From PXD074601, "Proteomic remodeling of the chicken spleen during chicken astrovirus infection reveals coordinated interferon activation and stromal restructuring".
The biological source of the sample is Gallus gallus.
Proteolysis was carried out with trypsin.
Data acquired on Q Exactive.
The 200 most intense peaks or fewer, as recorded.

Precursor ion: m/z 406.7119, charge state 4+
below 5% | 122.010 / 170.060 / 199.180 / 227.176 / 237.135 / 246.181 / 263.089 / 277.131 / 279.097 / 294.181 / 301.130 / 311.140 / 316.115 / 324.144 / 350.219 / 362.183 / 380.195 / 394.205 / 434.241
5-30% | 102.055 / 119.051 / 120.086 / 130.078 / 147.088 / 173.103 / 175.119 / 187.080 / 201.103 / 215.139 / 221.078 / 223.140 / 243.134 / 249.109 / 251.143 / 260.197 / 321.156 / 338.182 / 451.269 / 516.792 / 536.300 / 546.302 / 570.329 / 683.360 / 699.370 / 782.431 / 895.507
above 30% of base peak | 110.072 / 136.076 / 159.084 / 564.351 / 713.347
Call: YDAELHIVHWNVK - 0.99
Bonds covered: 7 of 12; From protein: Carbonic anhydrase 2 (CA2, P07630); Measured neutral mass: 1622.818 Da; Order not shown by the fragments: Y1-D2, A3-L5, W10-N11, V12-K13
Explained peaks: 102.055 (imm(E)) | 110.072 (imm(H)) | 136.076 (imm(Y)) | 246.181 (y2+) | 279.097 (b2+) | 316.115 (internal DAE) | 350.219 (internal HIV) | 362.183 (internal ELH-H2O) | 380.195 (internal ELH) | 516.792 (y8++) | 536.300 (internal IVHW) | 546.302 (y4+) | 683.360 (y5+) | 782.431 (y6+) | 895.507 (y7+)